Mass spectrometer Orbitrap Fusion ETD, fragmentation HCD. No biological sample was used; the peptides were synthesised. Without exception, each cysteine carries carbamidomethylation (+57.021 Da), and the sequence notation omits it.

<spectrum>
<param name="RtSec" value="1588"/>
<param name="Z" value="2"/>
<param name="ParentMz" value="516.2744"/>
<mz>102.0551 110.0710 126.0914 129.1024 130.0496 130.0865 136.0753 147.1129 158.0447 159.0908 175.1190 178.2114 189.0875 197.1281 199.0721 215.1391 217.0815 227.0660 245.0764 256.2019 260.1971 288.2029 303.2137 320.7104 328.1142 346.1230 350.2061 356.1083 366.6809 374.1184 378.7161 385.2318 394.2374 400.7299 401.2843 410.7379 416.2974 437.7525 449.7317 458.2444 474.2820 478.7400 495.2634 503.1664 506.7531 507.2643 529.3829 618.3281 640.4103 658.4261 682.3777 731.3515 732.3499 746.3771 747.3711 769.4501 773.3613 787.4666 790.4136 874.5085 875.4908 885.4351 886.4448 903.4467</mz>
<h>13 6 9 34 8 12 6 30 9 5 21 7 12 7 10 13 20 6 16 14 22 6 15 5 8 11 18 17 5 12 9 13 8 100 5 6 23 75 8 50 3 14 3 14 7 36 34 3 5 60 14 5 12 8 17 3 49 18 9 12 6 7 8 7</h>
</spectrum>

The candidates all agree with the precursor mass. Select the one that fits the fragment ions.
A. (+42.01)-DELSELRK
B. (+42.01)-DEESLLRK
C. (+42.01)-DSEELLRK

C. Number of matched b and y ions: 7 for A, 9 for B and 14 for C.

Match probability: 0.90
Peak labels: y1 at 147.1129 | y2 at 303.2137 | y3 at 416.2974 | y4 at 529.3829 | y5 at 658.4261 | y6 at 787.4666 | y6²⁺ at 394.2374 | y7 at 874.5085 | y7²⁺ at 437.7525 | b1 at 158.0447 | b2 at 245.0764 | b3 at 374.1184 | b4 at 503.1664 | b7 at 885.4351 | y1-H2O at 129.1024 | y1-NH3 at 130.0865 | y5-H2O at 640.4103 | y5-H2O²⁺ at 320.7104 | y6-H2O at 769.4501 | y6-H2O²⁺ at 385.2318 | b2-H2O at 227.0660 | b3-H2O at 356.1083 | a1 at 130.0496 | a2 at 217.0815 | a3 at 346.1230 | precursor-H2O²⁺ at 507.2643 | imm E at 102.0551 | b7 M+1 at 886.4448